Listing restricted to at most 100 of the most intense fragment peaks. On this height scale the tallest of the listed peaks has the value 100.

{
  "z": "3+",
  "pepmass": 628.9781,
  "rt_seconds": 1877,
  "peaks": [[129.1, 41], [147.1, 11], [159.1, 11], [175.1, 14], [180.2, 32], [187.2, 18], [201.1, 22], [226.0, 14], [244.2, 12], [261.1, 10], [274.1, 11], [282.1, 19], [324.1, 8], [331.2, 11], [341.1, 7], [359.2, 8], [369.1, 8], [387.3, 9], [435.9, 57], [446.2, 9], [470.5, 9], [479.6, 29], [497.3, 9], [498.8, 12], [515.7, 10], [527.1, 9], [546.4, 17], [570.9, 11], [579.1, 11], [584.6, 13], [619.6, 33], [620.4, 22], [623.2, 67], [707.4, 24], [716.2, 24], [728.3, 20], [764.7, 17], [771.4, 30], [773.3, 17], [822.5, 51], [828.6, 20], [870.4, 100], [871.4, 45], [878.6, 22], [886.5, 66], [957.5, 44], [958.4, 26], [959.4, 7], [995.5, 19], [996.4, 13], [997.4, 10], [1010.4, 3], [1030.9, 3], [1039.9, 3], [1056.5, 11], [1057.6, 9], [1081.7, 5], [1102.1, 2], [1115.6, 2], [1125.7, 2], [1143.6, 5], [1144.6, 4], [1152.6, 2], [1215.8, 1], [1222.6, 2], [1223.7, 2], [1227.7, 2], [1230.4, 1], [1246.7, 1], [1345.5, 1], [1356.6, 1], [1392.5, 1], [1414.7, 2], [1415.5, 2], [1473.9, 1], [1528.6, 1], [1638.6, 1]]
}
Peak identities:
147.1	y1 +K
261.1	y2 +N
479.6	y9++
771.4	y15++
878.6	y17++ +TL
1143.6	b11
716.2	b14++ +ASE
764.7	b15++ +P
870.4	b17++ +PN
129.1	y1-H2O
244.2	y2-NH3
341.1	y3-NH3
1056.5	y10-NH3
498.8	b10-H2O++
1125.7	b11-H2O
387.3	a4
1115.6	a11
1057.6	y10-NH3 iso1
Candidates:
  ETLAKPATDSEASEPPNK, 0.98
Modifications: none
Mass error: +0.6 ppm
Explained intensity: 29%
Order taken from the database: T2-L3, A4-D9, S10-E11, A12-E14

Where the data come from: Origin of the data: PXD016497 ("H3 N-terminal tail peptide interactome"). Sample from Xenopus laevis. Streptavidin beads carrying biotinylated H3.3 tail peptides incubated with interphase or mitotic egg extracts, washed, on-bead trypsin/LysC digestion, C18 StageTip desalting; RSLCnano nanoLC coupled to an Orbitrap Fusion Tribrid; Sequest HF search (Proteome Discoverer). Sample conditions: material: egg extract; extract: biotinylated H3.3 N-terminal tail peptide pull-down, streptavidin beads. The enzyme used for digestion was trypsin. MS/MS fragmentation: HCD. Expect fragment mass errors of up to 0.5 m/z.